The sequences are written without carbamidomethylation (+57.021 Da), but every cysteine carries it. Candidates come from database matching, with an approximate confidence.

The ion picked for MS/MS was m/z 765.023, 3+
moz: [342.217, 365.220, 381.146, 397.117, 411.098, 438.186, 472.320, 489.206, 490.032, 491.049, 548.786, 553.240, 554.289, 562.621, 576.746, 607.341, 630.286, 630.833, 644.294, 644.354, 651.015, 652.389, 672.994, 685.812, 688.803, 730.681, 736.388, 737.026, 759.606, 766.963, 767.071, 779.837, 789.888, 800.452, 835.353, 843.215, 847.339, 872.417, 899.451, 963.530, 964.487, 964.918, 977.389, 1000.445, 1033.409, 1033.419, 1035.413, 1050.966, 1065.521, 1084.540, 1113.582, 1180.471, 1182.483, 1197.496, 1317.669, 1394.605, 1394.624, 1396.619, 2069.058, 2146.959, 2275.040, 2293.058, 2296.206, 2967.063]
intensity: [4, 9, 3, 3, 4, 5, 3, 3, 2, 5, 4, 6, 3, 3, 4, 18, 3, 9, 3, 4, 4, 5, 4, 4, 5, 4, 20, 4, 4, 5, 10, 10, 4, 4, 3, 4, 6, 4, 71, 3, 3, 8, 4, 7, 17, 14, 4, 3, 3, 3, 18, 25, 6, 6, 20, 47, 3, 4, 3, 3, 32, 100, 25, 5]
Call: TADHQYMEGFK(+86.04)YELEAFK, 0.90
Mods: hydroxyisobutyrylation on K11 | Molecular formula: C105H149N23O33S | Monoisotopic mass: 2292.0409 Da | Explained intensity: 62% | Bonds covered: 11 of 17 | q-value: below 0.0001 | From protein: Hsp90 co-chaperone Cdc37 (Cdc37, Q61081) | Residues: 244-261
Peak labels:
m/z 2293.058: parent
m/z 899.451: y7
m/z 1394.605: b11
m/z 1180.471: b10
m/z 736.388: y6
m/z 1317.669: y10
m/z 607.341: y5
m/z 1113.582: y8
m/z 1033.409: b9
m/z 630.833: y9²⁺
m/z 365.220: y3
m/z 964.918: b15²⁺
m/z 1000.445: b16²⁺
m/z 553.240: b5
m/z 847.339: b7
m/z 688.803: b11-H2O²⁺
m/z 548.786: y8-NH3²⁺
m/z 2146.959: b17
m/z 835.353: b13-NH3²⁺

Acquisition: Source species: Mus musculus. Conditions of this sample: material: kidney. Peptides were generated by digestion with trypsin. What were the spectra measured on? timsTOF Pro. These are deconvoluted peaks, so an ion of higher charge, the precursor included, can appear at its 1+ m/z.